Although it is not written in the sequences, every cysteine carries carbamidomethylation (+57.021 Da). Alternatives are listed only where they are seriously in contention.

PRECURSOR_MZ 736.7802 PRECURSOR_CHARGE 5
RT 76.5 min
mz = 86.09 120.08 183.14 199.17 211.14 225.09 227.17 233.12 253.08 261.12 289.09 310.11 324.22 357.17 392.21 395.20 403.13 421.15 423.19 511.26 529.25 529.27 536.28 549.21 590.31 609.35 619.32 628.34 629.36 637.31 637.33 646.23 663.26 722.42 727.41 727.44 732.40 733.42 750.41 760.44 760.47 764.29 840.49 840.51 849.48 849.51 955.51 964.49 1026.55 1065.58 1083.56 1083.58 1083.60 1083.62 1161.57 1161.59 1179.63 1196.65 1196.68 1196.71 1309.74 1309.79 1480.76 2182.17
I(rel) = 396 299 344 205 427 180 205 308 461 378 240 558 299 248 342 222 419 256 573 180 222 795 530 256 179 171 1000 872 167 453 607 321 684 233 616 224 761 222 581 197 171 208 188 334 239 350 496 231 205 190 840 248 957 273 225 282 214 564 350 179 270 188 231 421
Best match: DHGLLTIVDNTFATPYCQNPLLLGADIVVHSGTK
P(correct): 99%
Formula: C164H259N43O51S; Mass error: -1.9 ppm; Matched intensity: 64%; Cleavages seen: 21 of 33; Measured neutral mass: 3678.865 Da; Order not fixed by the main ion series: D1-H2, N10-T11, F12-T14, P15-N19, P20-L21, S31-K34
Peak annotations:
  392.21 y4
  529.27 y5 +H
  628.34 y6 +V
  727.41 y7 +V
  840.49 y8 +I
  955.51 y9 +D
  1026.55 y10 +A
  1083.58 y11 +G
  1196.65 y12 +L
  1309.74 y13 +L
  760.44 y15^2+ +PL
  2182.17 y20
  253.08 b2 +DH
  310.11 b3 +G
  423.19 b4 +L
  536.28 b5 +L
  637.33 b6 +T
  750.41 b7 +I
  849.48 b8 +V
  964.49 b9 +D
  1179.63 b11 +NT
  590.31 b11^2+
  511.26 y5-H2O
  1065.58 y11-H2O
  619.32 b6-H2O
  732.40 b7-H2O
  1161.59 b11-H2O
  1480.76 b14-H2O
  225.09 a2
  395.20 a4
  722.42 a7
  227.17 internal-LL
  324.22 internal-PLL
  357.17 internal-LGAD
  403.13 internal-CQN
  421.15 internal-PYC
  549.21 internal-PYCQ
  663.26 internal-PYCQN

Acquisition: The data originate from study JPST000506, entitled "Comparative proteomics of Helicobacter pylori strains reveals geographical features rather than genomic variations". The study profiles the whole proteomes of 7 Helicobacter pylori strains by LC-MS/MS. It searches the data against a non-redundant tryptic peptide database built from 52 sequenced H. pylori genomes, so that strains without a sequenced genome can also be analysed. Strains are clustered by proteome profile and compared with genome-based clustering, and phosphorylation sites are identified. Sample conditions: organism: Helicobacter pylori. Cleavage enzyme: trypsin.